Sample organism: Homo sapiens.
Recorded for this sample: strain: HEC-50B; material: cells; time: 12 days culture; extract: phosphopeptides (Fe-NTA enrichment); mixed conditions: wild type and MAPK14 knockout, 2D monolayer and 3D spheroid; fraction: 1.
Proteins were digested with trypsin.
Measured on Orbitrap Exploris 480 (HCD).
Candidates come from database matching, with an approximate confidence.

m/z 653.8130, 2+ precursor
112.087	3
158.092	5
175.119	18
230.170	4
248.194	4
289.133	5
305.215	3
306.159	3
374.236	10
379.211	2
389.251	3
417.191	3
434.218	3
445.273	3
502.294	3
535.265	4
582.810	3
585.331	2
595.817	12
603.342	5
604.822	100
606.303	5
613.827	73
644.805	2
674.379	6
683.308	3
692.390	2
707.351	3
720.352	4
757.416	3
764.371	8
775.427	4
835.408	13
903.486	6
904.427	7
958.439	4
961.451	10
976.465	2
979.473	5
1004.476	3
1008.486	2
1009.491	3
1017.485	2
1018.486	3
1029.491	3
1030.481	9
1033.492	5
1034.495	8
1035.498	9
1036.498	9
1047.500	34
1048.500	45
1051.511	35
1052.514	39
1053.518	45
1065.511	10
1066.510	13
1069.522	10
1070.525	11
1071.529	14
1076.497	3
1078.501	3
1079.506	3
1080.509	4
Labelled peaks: {"precursor-98^2": 604.822, "y1": 175.119, "y8": 835.408, "y7": 764.371, "b5-98": 674.379, "b7-98": 903.486, "b4-98": 603.342, "y1-17": 158.092, "y5": 606.303, "y2-17": 289.133, "b6-98": 775.427, "y4": 535.265, "tag ion": 305.215, "y6": 707.351, "b2-98": 445.273, "y2": 306.159, "y3-17": 417.191, "imm. R-17": 112.087, "b4-18": 683.308, "b3-98": 502.294, "y3": 434.218, "precursor-18^2": 644.805}
Best match: (tmtpro)-S(ph)AGTATQMR
Confidence in the match: secure, 99%
Formula: C43[13C]7H89N14[15N]2O20PS
Calculated monoisotopic mass: 1305.6073 Da
Share of listed intensity explained: 30%
Backbone bonds with an ion: 8 of 8
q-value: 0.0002
Protein match: Bcl2-associated agonist of cell death (BAD, Q92934)
Observed mass: 1305.611 Da